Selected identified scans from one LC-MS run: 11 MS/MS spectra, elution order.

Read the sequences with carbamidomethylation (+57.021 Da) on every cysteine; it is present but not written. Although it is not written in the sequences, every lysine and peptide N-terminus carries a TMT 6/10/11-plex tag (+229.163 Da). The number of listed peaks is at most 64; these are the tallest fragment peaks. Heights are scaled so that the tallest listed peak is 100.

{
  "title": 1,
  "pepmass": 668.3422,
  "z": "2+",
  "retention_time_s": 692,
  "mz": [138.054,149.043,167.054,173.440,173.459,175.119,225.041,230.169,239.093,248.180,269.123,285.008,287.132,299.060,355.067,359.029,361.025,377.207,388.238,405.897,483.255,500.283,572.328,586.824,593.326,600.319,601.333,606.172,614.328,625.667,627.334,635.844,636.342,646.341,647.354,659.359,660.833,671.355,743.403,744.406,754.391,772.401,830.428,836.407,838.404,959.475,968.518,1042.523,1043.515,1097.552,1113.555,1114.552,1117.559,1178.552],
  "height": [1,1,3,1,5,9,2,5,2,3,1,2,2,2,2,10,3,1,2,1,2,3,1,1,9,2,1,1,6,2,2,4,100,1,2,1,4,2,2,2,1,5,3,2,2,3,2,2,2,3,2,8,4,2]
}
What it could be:
* M[+15.9949]ESAATPVER - 0.90
PTMs: oxidation on M1 | Elemental formula: C52[13C]4H95N14[15N]O20S
Interpreted peaks: 636.342 precursor-CH4SO²⁺, 175.119 y1, 772.401 b6-CH4SO, 230.169 intact tag, 500.283 y4, 830.428 y8, 959.475 y9, 836.407 b6, 483.255 y4-NH3, 600.319 b4-CH4SO, 743.403 y7, 671.355 b5-CH4SO, 287.132 y2-NH3, 968.518 b8-CH4SO, 601.333 y5, 377.207 b1

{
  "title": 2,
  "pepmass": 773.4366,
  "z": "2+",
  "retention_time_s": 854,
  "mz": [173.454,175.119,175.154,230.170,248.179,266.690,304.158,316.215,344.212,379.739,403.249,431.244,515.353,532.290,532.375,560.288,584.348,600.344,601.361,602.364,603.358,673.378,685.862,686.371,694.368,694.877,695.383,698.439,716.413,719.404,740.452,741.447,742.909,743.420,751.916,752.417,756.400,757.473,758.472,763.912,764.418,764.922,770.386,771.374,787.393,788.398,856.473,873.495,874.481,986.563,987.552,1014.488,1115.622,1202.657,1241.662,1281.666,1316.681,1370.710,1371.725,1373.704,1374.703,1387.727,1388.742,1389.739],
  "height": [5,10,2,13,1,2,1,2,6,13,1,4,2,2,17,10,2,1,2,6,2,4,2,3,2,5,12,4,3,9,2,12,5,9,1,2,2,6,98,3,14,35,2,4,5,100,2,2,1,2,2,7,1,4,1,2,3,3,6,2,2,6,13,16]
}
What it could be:
* NSELDPEKR - 0.99
PTMs: only the fixed ones | Elemental formula: C60[13C]8H114N16[15N]2O22
Interpreted peaks: 788.398 b5, 758.472 y4, 764.922 precursor-NH3²⁺, 532.375 y2, 379.739 y4²⁺, 230.170 intact tag, 741.447 y4-NH3, 175.119 y1, 560.288 b3, 1014.488 b7, 344.212 b1, 771.374 b5-NH3, 1202.657 y8, 431.244 b2, 686.371 b8²⁺, 770.386 b5-H2O, 873.495 y5, 856.473 y5-NH3, 515.353 y2-NH3, 316.215 a1, 532.290 a3, 403.249 a2, 1115.622 y7

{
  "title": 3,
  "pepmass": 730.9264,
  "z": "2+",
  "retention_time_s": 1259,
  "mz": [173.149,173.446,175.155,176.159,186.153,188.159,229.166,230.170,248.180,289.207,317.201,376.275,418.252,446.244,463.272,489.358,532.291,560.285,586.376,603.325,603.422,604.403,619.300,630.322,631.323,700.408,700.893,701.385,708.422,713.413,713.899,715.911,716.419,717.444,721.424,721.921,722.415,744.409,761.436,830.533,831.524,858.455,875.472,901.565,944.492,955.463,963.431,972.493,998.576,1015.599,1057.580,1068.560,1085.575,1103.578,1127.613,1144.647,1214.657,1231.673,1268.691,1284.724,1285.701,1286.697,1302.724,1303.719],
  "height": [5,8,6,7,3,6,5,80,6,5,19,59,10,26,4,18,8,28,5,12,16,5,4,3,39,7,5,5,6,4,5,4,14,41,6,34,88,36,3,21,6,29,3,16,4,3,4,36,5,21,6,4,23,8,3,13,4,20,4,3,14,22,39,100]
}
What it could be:
* SENALNNLK - 0.99
PTMs: only the fixed ones | Elemental formula: C57[13C]8H111N15[15N]2O20
Interpreted peaks: 722.415 precursor-NH3²⁺, 230.170 intact tag, 376.275 y1, 717.444 y4, 631.323 b4, 972.493 b7, 744.409 b5, 721.921 precursor-H2O²⁺, 858.455 b6, 560.285 b3, 446.244 b2, 1085.575 b8, 830.533 y5, 1015.599 y7, 317.201 b1, 489.358 y2, 901.565 y6, 1144.647 y8, 603.325 a4, 418.252 a2, 532.291 a3, 1057.580 a8, 586.376 y3-NH3, 289.207 a1, 998.576 y7-NH3, 944.492 a7, 1068.560 b8-NH3, 1127.613 y8-NH3, 955.463 b7-NH3

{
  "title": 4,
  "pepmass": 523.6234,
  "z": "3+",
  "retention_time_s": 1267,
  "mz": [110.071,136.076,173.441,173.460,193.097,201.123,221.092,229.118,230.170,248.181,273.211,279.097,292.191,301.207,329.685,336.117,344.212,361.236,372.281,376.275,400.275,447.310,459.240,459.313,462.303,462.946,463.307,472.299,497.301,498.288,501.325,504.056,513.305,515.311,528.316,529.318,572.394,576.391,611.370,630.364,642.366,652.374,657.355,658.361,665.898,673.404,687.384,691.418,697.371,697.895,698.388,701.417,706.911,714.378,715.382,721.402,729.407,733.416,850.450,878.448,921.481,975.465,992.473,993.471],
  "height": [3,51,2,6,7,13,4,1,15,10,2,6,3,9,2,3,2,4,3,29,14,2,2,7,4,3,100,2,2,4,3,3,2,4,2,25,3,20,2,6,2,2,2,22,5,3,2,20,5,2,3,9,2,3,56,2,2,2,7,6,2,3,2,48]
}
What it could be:
* AVEEGYDISK - 0.99
PTMs: only the fixed ones | Elemental formula: C64[13C]8H115N13[15N]2O23
Interpreted peaks: 463.307 y2, 715.382 b5, 136.076 Imm-Y, 993.471 b7, 376.275 y1, 529.318 b3, 658.361 b4, 691.418 y4, 576.391 y3, 230.170 intact tag, 400.275 b2, 201.123 internal IS, 301.207 b1, 850.450 a6, 193.097 internal GY-CO, 878.448 b6, 630.364 a4, 279.097 internal YD, 697.371 b5-H2O, 221.092 internal GY, 372.281 a2, 501.325 a3, 673.404 y4-H2O, 336.117 internal GYD, 975.465 b7-H2O, 273.211 a1, 687.384 a5, 229.118 internal VE

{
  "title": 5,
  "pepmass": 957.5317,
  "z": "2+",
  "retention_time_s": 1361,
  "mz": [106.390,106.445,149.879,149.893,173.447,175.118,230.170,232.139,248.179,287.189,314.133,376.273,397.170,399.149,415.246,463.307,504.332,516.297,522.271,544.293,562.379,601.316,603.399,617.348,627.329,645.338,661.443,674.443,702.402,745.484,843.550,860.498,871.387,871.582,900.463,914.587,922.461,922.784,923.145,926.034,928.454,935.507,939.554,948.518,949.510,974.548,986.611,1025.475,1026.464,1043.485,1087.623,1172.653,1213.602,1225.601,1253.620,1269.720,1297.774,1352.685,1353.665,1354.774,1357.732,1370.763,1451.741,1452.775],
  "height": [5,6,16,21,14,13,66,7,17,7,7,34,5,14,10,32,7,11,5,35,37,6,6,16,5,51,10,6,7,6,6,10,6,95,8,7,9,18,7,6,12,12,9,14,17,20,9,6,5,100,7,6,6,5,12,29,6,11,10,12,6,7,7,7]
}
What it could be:
* GQETPGEDPLVVSK - 0.99
PTMs: only the fixed ones | Elemental formula: C78[13C]8H142N18[15N]2O28
Interpreted peaks: 1043.485 b8, 871.582 y6, 230.170 intact tag, 645.338 b4, 562.379 y3, 544.293 b3, 376.273 y1, 463.307 y2, 1269.720 y10, 617.348 a4, 948.518 precursor-H2O²⁺, 399.149 internal PGED, 1253.620 b10, 928.454 b7, 516.297 a3, 1352.685 b11, 415.246 b2, 661.443 y4, 986.611 y7, 900.463 a7, 1370.763 y11, 287.189 b1, 1451.741 b12, 1172.653 y9, 1025.475 b8-H2O, 627.329 b4-H2O, 1026.464 b8-NH3

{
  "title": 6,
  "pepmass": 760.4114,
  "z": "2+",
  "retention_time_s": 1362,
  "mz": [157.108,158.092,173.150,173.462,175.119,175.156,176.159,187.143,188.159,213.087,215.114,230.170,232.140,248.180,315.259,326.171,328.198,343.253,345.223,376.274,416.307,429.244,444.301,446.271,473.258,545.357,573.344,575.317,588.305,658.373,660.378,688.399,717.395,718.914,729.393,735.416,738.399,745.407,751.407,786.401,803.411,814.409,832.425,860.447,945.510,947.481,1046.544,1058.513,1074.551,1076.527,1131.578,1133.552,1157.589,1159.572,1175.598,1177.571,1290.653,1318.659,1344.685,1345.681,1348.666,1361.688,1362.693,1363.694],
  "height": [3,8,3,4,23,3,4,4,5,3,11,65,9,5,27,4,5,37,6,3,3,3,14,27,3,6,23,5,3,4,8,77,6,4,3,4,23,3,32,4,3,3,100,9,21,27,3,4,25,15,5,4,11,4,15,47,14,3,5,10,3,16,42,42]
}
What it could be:
* LTESGDIETIGR - 0.99
PTMs: only the fixed ones | Elemental formula: C61[13C]4H111N16[15N]O24
Interpreted peaks: 832.425 b6, 688.399 y6, 230.170 intact tag, 1177.571 y11, 343.253 b1, 751.407 precursor-H2O²⁺, 315.259 a1, 947.481 y9, 446.271 y4, 1074.551 b8, 175.119 y1, 573.344 b3, 945.510 b7, 1175.598 b9, 1076.527 y10, 444.301 b2, 1157.589 b9-H2O, 215.114 y2-NH3, 232.140 y2, 860.447 y8, 660.378 b4, 158.092 y1-NH3, 345.223 y3, 717.395 b5, 575.317 y5, 328.198 y3-NH3, 1058.513 y10-H2O, 786.401 y7-NH3, 416.307 a2, 429.244 y4-NH3, 157.108 y1-H2O, 814.409 b6-H2O

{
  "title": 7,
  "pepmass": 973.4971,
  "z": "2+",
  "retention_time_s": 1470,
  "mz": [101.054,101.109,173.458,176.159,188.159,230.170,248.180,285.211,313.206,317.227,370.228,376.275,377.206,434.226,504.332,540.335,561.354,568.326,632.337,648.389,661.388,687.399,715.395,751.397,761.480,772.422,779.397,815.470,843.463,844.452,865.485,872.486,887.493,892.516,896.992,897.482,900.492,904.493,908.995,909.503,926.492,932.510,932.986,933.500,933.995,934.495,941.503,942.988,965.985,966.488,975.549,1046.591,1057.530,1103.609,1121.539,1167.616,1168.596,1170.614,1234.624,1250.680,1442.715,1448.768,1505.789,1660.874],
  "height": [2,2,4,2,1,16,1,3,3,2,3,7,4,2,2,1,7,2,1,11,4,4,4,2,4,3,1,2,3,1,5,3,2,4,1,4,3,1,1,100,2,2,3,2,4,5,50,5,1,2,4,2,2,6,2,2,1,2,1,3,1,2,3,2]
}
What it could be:
* M[+15.9949]GPTFGAM[+15.9949]MISGQK - 0.90
PTMs: oxidation on M1 and oxidation on M8 | Elemental formula: C78[13C]8H142N18[15N]2O24S3
Interpreted peaks: 941.503 precursor-CH4SO²⁺, 230.170 intact tag, 648.389 y4, 561.354 y3, 376.275 y1, 1103.609 y9-CH4SO, 975.549 y7-CH4SO, 892.516 y6, 761.480 y5, 715.395 b5-CH4SO, 377.206 b1, 843.463 b7-CH4SO, 772.422 b6-CH4SO, 370.228 b2-CH4SO, 1250.680 y10-CH4SO, 568.326 b4-CH4SO, 1046.591 y8-CH4SO, 751.397 a5, 504.332 y2, 1167.616 y9, 1121.539 b9-CH4SO, 434.226 b2, 1234.624 b10-CH4SO, 779.397 b5, 632.337 b4

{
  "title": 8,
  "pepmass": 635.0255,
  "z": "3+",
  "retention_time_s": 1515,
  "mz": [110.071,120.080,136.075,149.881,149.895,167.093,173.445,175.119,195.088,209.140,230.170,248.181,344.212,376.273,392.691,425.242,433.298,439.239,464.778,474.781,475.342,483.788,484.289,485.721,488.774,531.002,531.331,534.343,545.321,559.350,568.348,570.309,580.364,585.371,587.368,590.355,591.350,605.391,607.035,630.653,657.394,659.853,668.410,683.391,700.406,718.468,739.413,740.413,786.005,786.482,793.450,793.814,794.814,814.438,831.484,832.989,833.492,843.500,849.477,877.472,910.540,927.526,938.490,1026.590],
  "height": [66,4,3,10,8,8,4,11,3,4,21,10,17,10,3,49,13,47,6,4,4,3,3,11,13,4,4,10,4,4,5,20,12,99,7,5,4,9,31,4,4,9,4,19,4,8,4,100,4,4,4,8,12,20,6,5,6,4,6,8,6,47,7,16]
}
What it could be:
* NPELGHVLNDPSILR - 0.99
PTMs: only the fixed ones | Elemental formula: C81[13C]4H140N23[15N]O25
Interpreted peaks: 740.413 b5, 585.371 y5, 110.071 Imm-H, 439.239 b6²⁺, 927.526 y8, 230.170 intact tag, 570.309 b3, 814.438 y7, 683.391 b4, 344.212 b1, 1026.590 y9, 488.774 b7²⁺, 175.119 y1, 659.853 b10²⁺, 167.093 internal GH-CO, 877.472 b6, 849.477 a6, 568.348 y5-NH3, 700.406 y6, 545.321 b8²⁺, 195.088 internal GH

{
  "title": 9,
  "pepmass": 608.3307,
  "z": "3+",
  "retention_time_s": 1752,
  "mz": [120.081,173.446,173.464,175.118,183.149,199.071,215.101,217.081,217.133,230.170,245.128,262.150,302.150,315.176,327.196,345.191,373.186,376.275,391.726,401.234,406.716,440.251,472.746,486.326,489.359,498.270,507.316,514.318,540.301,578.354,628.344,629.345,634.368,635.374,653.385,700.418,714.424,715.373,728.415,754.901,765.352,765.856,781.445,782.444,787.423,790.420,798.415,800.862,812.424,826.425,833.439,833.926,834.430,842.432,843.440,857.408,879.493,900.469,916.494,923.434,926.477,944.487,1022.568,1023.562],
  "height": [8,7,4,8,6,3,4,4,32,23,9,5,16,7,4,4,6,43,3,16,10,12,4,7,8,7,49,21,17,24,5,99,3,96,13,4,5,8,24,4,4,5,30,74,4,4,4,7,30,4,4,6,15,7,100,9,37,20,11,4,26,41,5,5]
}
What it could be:
* GNIDVDTPFGAMK - 0.99
PTMs: only the fixed ones | Elemental formula: C75[13C]8H133N17[15N]2O24S
Interpreted peaks: 843.440 b6, 629.345 b4, 635.374 y4, 782.444 y5, 507.316 y2, 376.275 y1, 944.487 b7, 879.493 y6, 217.133 internal PF-CO, 926.477 b7-H2O, 578.354 y3, 728.415 b5, 230.170 intact tag, 514.318 b3, 302.150 internal PFG, 401.234 b2, 440.251 y6²⁺, 916.494 a7, 245.128 internal PF, 120.081 Imm-F, 486.326 a3, 373.186 internal PFGA, 215.101 internal DV, 217.081 internal DT, 700.418 a5, 199.071 internal DT-H2O, 391.726 y5²⁺

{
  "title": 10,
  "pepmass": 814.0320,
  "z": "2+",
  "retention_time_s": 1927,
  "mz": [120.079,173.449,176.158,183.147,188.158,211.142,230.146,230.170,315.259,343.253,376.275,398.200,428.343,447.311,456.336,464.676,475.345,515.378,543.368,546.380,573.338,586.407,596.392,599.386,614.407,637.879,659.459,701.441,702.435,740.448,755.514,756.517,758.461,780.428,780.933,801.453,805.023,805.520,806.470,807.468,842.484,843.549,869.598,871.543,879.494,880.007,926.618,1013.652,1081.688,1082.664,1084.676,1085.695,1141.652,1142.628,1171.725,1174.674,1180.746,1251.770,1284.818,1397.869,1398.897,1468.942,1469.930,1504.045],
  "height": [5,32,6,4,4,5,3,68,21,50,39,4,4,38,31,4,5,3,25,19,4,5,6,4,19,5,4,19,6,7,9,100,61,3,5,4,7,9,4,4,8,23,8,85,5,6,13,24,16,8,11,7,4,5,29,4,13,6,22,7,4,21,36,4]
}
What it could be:
* LLSASGLPLVAK - 0.99
PTMs: only the fixed ones | Elemental formula: C70[13C]8H137N15[15N]2O19
Interpreted peaks: 756.517 y5, 871.543 b7, 230.170 intact tag, 758.461 b6, 343.253 b1, 376.275 y1, 447.311 y2, 456.336 b2, 1171.725 y10, 543.368 b3, 1013.652 y8, 843.549 a7, 1284.818 y11, 315.259 a1, 701.441 b5, 546.380 y3, 614.407 b4, 1081.688 b9, 1180.746 b10, 926.618 y7, 1084.676 y9, 805.520 precursor-NH3²⁺, 869.598 y6, 740.448 b6-H2O, 805.023 precursor-H2O²⁺, 1251.770 b11, 596.392 b4-H2O, 211.142 internal LP, 586.407 a4, 659.459 y4, 428.343 a2, 183.147 internal LP-CO, 515.378 a3

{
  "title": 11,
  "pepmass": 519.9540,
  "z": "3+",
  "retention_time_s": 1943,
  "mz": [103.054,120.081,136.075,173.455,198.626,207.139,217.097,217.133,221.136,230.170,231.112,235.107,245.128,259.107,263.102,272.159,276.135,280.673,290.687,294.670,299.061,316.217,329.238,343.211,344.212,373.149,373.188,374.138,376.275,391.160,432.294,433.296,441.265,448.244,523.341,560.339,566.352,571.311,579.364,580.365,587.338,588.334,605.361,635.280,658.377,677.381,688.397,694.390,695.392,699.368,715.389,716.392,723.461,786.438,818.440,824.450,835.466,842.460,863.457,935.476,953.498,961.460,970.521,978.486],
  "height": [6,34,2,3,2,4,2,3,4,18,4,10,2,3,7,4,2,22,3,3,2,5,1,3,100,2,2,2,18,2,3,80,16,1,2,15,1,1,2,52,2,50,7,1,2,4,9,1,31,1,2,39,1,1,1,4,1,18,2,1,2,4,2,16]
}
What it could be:
* NPFQFDFGK - 0.99
PTMs: only the fixed ones | Elemental formula: C69[13C]8H110N14[15N]2O18
Interpreted peaks: 344.212 b1, 433.296 y2, 580.365 y3, 588.334 b3, 716.392 b4, 120.081 Imm-F, 695.392 y4, 376.275 y1, 842.460 y5, 230.170 intact tag, 978.486 b6, 441.265 b2, 560.339 a3, 235.107 internal FD-CO, 688.397 a4, 263.102 internal FD, 316.217 a1, 677.381 y4-H2O, 824.450 y5-H2O, 961.460 b6-NH3, 217.133 internal PF-CO, 290.687 y3²⁺, 953.498 y6-NH3, 391.160 internal QFD, 373.188 internal PFQ, 863.457 b5, 970.521 y6, 245.128 internal PF, 276.135 internal FQ, 699.368 b4-NH3, 835.466 a5, 571.311 b3-NH3, 635.280 internal PFQFD

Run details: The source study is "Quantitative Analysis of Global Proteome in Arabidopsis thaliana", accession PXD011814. Sample origin: Arabidopsis thaliana. Experimental condition: material: seedling. The protease here was trypsin. Acquired on Q Exactive with HCD.